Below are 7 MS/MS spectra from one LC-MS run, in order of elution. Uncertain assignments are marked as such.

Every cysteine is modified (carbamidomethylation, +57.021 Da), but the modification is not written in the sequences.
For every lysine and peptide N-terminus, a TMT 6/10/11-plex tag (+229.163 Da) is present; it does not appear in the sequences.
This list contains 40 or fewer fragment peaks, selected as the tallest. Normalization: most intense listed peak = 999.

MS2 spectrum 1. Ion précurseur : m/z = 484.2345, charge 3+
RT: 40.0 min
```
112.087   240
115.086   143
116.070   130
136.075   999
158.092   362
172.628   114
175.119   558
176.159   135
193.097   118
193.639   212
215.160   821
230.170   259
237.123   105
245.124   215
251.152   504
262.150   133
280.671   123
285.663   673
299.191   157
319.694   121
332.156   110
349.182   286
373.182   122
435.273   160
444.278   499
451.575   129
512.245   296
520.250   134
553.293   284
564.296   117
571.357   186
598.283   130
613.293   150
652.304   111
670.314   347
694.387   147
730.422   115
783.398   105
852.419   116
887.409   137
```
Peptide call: RDS(+79.97)LGTYSSR - secure, 99%
Elemental formula: C54[13C]4H97N17[15N]O23P
Share of listed intensity explained: 59%
Fragment assignments: [(112.09, "R-NH3 immonium"), (136.08, "Y immonium"), (158.09, "y1-NH3"), (175.12, "y1"), (193.64, "b1^2"), (230.17, "tag ion"), (245.12, "y2-NH3"), (251.15, "b2^2"), (262.15, "y2"), (285.66, "b3-H3PO4^2"), (332.16, "y3-NH3"), (349.18, "y3"), (451.58, "precursor-H3PO4^3"), (512.25, "y4"), (613.29, "y5"), (652.30, "y6-H2O"), (670.31, "y6"), (783.40, "y7"), (852.42, "y8-H3PO4")]

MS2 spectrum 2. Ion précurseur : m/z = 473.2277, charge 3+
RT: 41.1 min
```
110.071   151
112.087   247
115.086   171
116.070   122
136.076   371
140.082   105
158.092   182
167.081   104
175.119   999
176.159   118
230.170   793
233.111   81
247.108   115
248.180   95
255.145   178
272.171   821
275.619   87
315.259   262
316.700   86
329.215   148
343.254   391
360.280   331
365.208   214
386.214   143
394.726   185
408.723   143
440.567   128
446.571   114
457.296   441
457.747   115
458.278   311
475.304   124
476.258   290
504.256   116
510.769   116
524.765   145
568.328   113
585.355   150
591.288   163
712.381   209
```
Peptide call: IDRDSYS(+79.97)PR - secure, 99%
Elemental formula: C54[13C]4H94N16[15N]O22P
Share of listed intensity explained: 62%
Fragment assignments: [(112.09, "R-NH3 immonium"), (136.08, "Y immonium"), (158.09, "y1-NH3"), (175.12, "y1"), (230.17, "tag ion"), (255.15, "y2-NH3"), (272.17, "y2"), (315.26, "a1"), (343.25, "b1"), (365.21, "b4^2"), (408.72, "b5^2"), (440.57, "precursor-H3PO4^3"), (458.28, "b2"), (504.26, "y4-H3PO4"), (524.77, "b7-H3PO4^2"), (591.29, "y5-H3PO4"), (712.38, "b4-NH3")]

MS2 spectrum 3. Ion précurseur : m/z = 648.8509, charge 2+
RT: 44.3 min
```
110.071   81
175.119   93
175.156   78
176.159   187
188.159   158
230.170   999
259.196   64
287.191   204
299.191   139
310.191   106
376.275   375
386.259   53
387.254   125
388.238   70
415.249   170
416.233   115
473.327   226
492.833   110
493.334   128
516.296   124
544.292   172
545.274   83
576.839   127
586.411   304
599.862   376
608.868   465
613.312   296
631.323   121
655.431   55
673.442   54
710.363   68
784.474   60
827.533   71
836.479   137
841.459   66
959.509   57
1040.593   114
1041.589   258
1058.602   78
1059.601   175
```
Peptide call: GQES(+79.97)PLK - secure, 99%
Elemental formula: C48[13C]8H96N11[15N]2O19P
Share of listed intensity explained: 50%
Fragment assignments: [(230.17, "tag ion"), (259.20, "a1"), (287.19, "b1"), (376.28, "y1"), (387.25, "a2"), (415.25, "b2"), (516.30, "a3"), (544.29, "b3"), (586.41, "y3"), (599.86, "precursor-H3PO4^2"), (613.31, "b4-H3PO4"), (655.43, "y4-H3PO4"), (710.36, "b5-H3PO4"), (784.47, "y5-H3PO4")]

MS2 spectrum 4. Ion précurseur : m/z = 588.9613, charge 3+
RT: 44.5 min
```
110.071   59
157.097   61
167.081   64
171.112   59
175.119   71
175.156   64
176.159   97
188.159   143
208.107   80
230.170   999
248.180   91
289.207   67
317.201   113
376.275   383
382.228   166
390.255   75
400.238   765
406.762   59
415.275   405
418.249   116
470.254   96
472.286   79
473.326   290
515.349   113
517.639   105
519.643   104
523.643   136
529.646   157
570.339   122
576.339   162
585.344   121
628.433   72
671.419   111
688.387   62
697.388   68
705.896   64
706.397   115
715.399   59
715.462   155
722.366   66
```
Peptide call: ST(+79.97)PSSS(+79.97)PSLRK - uncertain, 45% or ST(+79.97)PSS(+79.97)SPSLRK - outside chance, 15% or ST(+79.97)PS(+79.97)SSPSLRK - outside chance, 15% or STPSS(+79.97)S(+79.97)PSLRK - outside chance, 5%
The doubt is over which residue is modified.
Fragment assignments, taking the likeliest candidate: [(230.17, "tag ion"), (289.21, "a1"), (317.20, "b1"), (376.28, "y1"), (400.24, "b2-H3PO4"), (406.76, "y5-NH3^2"), (415.28, "y5^2"), (515.35, "y2-NH3"), (585.34, "y9-H3PO4^2"), (628.43, "y3-NH3"), (715.46, "y4-NH3")]

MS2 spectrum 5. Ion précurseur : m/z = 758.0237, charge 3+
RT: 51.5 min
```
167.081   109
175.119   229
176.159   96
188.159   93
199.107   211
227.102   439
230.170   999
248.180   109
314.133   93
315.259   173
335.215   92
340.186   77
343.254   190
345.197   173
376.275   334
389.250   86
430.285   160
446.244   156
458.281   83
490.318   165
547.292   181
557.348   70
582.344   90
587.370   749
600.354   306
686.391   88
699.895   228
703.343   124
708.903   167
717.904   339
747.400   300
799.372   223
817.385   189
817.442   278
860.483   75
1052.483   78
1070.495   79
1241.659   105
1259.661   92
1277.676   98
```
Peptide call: SETSS(+79.97)NPSSPEICPNK - outside chance, 35% or SETS(+79.97)SNPSSPEICPNK - outside chance, 35% or SETSSNPSS(+79.97)PEICPNK - outside chance, 20%
The doubt is over which residue is modified.
Fragment assignments, taking the likeliest candidate: [(230.17, "tag ion"), (314.13, "int(SPE)"), (340.19, "int(PEI)"), (376.28, "y1"), (446.24, "b2"), (490.32, "y2"), (547.29, "b3"), (587.37, "y3"), (703.34, "b5-H3PO4"), (747.40, "y4"), (817.39, "b6-H3PO4"), (860.48, "y5")]

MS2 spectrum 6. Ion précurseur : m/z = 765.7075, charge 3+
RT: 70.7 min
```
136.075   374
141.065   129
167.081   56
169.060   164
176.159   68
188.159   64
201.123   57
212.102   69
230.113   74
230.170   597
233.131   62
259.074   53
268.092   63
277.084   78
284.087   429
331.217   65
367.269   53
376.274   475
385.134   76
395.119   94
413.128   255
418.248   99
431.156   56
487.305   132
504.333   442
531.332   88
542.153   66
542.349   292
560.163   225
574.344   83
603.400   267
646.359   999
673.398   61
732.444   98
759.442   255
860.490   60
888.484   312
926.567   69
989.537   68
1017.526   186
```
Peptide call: TSLDIEEYS(+79.97)DTEVQK - uncertain, 45% or TSLDIEEY(+79.97)SDTEVQK - outside chance, 30% or TSLDIEEYSDT(+79.97)EVQK - outside chance, 20%
The doubt is over which residue is modified.
Fragment assignments, taking the likeliest candidate: [(136.08, "Y immonium"), (201.12, "int(SL)"), (230.17, "tag ion"), (331.22, "b1"), (376.27, "y1"), (418.25, "b2"), (487.31, "y2-NH3"), (504.33, "y2"), (531.33, "b3"), (603.40, "y3"), (646.36, "b4"), (732.44, "y4"), (759.44, "b5"), (860.49, "a6"), (888.48, "b6"), (989.54, "a7"), (1017.53, "b7")]

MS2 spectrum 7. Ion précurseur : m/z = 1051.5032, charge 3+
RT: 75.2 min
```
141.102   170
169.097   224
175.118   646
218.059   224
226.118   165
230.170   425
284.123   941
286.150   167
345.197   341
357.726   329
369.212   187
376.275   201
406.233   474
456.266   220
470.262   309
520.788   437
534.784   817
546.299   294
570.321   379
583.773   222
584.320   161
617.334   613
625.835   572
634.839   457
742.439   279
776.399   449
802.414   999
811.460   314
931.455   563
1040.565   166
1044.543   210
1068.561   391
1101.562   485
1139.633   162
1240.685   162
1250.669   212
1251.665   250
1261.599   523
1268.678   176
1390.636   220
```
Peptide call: DRQLS(+79.97)QEVTPADLECGLEGQAGSVQR - secure, 99%
Elemental formula: C123[13C]4H212N38[15N]O50PS
Share of listed intensity explained: 78%
Fragment assignments: [(141.10, "int(PA-CO)"), (169.10, "int(PA)"), (175.12, "y1"), (218.06, "int(CG)"), (230.17, "tag ion"), (284.12, "int(PAD)"), (286.15, "y2-NH3"), (345.20, "b1"), (369.21, "int(VTPA)"), (406.23, "b5-H3PO4^2"), (470.26, "b6-H3PO4^2"), (534.78, "b7-H3PO4^2"), (546.30, "y5"), (583.77, "b7^2"), (584.32, "b8-H3PO4^2"), (617.33, "y6"), (634.84, "b9-H3PO4^2"), (742.44, "b4"), (776.40, "b12-H3PO4^2"), (802.41, "y8"), (811.46, "b5-H3PO4"), (931.46, "y9"), (1044.54, "y10"), (1068.56, "b7-H3PO4"), (1101.56, "y11"), (1261.60, "y12"), (1268.68, "b9-H3PO4"), (1390.64, "y13")]

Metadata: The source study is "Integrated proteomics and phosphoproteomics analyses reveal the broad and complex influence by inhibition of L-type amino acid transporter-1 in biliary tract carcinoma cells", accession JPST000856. The sample comes from Homo sapiens. Cells treated with JPH203 for 1 day; proteins digested, TMT-labelled, phosphopeptides enriched by immobilized metal affinity chromatography (IMAC) or whole proteome analysed; fractionated; LC-MS/MS on Q Exactive with MS2-based TMT quantitation. The digesting enzyme was trypsin. For these measurements the instrument was Q Exactive.